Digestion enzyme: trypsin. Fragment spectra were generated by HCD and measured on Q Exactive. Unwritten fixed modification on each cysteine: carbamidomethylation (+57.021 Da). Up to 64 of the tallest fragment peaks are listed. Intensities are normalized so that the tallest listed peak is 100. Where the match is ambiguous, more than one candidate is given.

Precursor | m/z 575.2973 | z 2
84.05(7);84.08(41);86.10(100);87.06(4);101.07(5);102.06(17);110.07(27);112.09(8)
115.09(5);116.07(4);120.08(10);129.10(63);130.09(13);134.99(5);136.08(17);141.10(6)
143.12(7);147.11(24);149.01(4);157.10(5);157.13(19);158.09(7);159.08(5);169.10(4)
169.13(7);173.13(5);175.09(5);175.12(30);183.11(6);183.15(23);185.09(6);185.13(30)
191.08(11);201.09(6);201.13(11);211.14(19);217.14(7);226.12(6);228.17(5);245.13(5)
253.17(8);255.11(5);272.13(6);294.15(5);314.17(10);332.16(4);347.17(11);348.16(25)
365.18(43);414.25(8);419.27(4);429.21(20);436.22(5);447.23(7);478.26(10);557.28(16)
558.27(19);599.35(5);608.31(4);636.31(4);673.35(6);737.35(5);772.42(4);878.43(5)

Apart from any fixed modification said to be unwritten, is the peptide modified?
Yes, oxidation on M10.

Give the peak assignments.
147.11 is y1 | 294.15 is y2 | 365.18 is y3 | 436.22 is y4 | 608.31 is y6 | 737.35 is y7 | 185.13 is b2 | 314.17 is b3 | 129.10 is y1-H2O | 130.09 is y1-NH3 | 347.17 is y3-H2O | 348.16 is y3-NH3 | 673.35 is y7-CH4SO | 772.42 is y8-CH4SO | 157.13 is a2 | 84.05 is immonium E-H2O | 84.08 is immonium K-NH3 | 86.10 is immonium L/I | 102.06 is immonium E

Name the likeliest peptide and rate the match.
LAEVETAAAM(+15.99)K
P(correct): 99%
Other contenders: none found

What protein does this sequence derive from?
ATP synthase subunit b (atpF, A0A2C9CAF7, Kuenenia stuttgartiensis), residues 72 to 82.